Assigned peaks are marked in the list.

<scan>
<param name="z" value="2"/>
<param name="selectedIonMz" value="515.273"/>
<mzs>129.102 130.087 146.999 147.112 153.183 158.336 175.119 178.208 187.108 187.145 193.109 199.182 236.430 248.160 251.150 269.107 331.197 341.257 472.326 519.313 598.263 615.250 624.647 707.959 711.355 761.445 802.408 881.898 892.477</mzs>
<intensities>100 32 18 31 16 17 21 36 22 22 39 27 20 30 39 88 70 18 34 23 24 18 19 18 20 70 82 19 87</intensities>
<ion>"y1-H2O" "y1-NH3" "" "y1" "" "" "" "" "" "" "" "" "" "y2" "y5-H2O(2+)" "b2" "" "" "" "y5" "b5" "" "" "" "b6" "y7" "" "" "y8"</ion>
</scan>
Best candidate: HMELSLATK, 99%
Mods: none | Calculated mass: 1028.5325 Da | Explained intensity: 51% | Bonds covered: 7 of 8 | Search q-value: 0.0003 | Source protein: Prefoldin subunit 3 (LOC113497980, A0A7E5VZ63) | Precursor neutral mass: 1028.531 Da

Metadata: Species listed for the study: Spodoptera frugiperda and Trichoplusia ni. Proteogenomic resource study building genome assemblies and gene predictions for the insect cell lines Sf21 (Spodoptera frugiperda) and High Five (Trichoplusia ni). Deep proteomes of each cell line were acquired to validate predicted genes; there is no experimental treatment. Sample details: strain: High Five; material: cells; extract: tryptic peptides, high pH reversed-phase prefractionated; method: MaxQuant Andromeda peak list, HCD FTMS. Protease used: trypsin. Fragments with a clear isotope pattern were recalculated as singly charged ions.